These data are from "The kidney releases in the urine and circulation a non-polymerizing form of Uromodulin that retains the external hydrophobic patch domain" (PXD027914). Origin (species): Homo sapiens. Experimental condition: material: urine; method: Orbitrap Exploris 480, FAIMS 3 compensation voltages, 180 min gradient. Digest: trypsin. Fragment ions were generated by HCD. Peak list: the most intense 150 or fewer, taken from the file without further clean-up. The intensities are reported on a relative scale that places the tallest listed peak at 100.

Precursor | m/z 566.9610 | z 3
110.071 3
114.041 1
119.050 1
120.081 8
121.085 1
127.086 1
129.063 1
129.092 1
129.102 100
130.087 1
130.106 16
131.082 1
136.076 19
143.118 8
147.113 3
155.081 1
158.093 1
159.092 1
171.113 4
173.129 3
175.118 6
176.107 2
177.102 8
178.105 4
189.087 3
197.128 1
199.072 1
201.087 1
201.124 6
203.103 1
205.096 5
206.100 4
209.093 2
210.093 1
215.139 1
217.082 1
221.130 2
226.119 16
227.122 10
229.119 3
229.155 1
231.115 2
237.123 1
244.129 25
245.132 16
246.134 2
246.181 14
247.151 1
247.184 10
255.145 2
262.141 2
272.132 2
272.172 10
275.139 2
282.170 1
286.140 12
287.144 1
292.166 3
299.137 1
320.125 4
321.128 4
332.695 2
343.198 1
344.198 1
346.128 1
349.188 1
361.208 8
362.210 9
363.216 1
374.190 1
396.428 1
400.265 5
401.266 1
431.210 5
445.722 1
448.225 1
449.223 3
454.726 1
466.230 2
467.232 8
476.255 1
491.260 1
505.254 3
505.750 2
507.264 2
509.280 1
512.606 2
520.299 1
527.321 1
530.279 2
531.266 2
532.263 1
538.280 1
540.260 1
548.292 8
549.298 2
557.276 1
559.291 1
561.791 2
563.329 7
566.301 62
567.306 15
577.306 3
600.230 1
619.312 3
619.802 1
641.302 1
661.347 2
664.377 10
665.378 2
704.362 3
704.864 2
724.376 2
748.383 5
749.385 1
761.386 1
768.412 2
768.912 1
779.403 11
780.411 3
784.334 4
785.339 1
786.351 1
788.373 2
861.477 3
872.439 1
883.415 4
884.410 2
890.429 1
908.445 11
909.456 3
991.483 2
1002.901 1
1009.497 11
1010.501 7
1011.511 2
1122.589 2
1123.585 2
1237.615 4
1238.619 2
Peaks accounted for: 175.118: y1 +R, 272.172: y2 +P, 400.265: y3 +K, 563.329: y4 +Y, 282.170: y4^2, 664.377: y5 +T, 332.695: y5^2, 779.403: y6 +D, 908.445: y7 +E, 454.726: y7^2, 1009.497: y8 +T, 505.254: y8^2, 1122.589: y9 +L, 561.791: y9^2, 1237.615: y10 +N[+0.9840], 619.312: y10^2, 704.362: y12^2 +GL, 768.412: y13^2 +K, 512.606: y13^3, 292.166: b2 +YK, 349.188: b3 +G, 577.306: b5 +LN[+0.9840], 158.093: y1-NH3, 255.145: y2-NH3, 761.386: y6-H2O, 890.429: y7-H2O, 445.722: y7-H2O^2, 991.483: y8-H2O, 275.139: b2-NH3, 559.291: b5-H2O, 641.302: b11-H2O^2, 286.140: GLN[+0.9840] internal, 346.128: TED internal, 136.076: imm. Y, 287.144: GLN[+0.9840] internal iso1, 401.266: y3 iso1, 665.378: y5 iso1, 704.864: y12^2 iso1, 768.912: y13^2 iso1, 780.411: y6 iso1, 909.456: y7 iso1, 1010.501: y8 iso1, 1011.511: y8 iso2, 1123.585: y9 iso1, 1238.619: y10 iso1
Ranked matches:
- YKGLN[+0.9840]LTEDTYKPR (prob. 99%)
Modifications: deamidation on N5; Molecular formula: C76H119N19O25; Cleavages seen: 13 of 13; Protein: Galectin-3-binding protein (LGALS3BP, Q08380); Protein's organism: Homo sapiens; Order not fixed by the main ion series: none